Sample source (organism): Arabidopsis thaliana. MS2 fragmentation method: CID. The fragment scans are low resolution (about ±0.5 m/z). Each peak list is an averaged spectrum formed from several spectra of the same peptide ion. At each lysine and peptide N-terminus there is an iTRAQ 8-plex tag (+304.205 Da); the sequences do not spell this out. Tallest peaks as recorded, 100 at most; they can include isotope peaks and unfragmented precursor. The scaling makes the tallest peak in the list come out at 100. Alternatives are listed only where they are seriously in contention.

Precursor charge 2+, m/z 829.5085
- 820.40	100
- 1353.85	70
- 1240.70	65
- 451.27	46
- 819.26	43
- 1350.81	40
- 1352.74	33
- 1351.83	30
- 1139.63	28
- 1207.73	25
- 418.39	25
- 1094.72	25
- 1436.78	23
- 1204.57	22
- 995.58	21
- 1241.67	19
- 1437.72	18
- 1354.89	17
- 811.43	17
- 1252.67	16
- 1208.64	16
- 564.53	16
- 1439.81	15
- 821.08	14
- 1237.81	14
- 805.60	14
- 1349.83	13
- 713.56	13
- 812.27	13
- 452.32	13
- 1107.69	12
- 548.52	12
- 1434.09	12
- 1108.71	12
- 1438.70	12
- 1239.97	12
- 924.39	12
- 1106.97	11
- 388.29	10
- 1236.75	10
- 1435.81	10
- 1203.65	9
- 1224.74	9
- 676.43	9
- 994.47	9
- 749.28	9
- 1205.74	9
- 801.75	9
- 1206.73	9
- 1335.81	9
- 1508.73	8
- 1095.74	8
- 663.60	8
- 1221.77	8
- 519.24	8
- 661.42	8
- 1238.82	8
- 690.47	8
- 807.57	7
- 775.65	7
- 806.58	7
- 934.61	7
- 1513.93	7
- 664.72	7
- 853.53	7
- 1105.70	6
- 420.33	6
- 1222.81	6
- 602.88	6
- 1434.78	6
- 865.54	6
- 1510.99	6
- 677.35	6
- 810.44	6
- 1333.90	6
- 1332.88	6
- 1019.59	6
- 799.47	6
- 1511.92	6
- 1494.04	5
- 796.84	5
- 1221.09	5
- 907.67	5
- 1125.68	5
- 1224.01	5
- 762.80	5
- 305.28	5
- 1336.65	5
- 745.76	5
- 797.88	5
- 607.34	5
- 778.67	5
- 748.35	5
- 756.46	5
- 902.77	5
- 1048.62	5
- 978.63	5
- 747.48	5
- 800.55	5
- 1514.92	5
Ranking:
* TIGNYAAVLK | confident
Formula: C62[13C]14H128N18[15N]2O20; Theoretical neutral mass: 1657.0024 Da; Explained intensity: 30%; Order taken from the database: G3-N4
Peaks accounted for:
* 820.40 = prec-H2O 2+
* 451.27 = y1
* 1139.63 = y8
* 1207.73 = b9
* 1094.72 = b8
* 995.58 = b7
* 1252.67 = y9
* 1208.64 = b9 M+1
* 564.53 = y2
* 805.60 = y5
* 452.32 = y1 M+1
* 548.52 = a3
* 924.39 = b6
* 1095.74 = b8 M+1
* 663.60 = y3
* 519.24 = b2
* 690.47 = b4
* 806.58 = y5 M+1
* 853.53 = b5
* 978.63 = b7-NH3